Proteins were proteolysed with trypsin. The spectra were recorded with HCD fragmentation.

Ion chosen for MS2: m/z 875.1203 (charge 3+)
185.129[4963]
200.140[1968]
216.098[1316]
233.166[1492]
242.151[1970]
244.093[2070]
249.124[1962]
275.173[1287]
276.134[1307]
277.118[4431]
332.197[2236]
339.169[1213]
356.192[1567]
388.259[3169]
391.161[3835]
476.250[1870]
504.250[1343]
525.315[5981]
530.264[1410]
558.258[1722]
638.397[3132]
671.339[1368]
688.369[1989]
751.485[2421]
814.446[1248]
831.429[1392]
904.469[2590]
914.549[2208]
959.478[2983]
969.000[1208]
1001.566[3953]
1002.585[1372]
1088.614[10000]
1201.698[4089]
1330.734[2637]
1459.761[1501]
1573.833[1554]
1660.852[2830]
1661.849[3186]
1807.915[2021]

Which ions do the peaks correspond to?
1088.614: y9 | 525.315: y4 | 185.129: b2 | 277.118: int FE | 1201.698: y10 | 391.161: int FEN | 1661.849: y14 M+1 | 388.259: y3 | 638.397: y5 | 1660.852: y14 | 1330.734: y11 | 904.469: y15 2+ | 751.485: y6 | 332.197: b3 | 914.549: y7 | 244.093: int EN | 1807.915: y15 | 688.369: b6 | 242.151: int LQ | 249.124: int FE-CO | 476.250: int LQFS | 558.258: b5-NH3 | 356.192: int NLQ | 1573.833: y13 | 671.339: b6-NH3 | 504.250: int LFEN | 216.098: int EN-CO | 276.134: int QF | 275.173: y2

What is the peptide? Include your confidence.
1. ALFENLQFSNEEISSYLLHLQK, probability 99%

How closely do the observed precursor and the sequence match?
The theoretical m/z is 875.1183, which gives an error of +2.3 ppm.

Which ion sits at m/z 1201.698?
Ion y10 is the peak at m/z 1201.698: the last 10 residues (ISSYLLHLQK), charge 1+.

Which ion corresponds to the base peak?
The annotation at m/z 1088.614 is y9, which stands for the last 9 residues (SSYLLHLQK), charge 1+.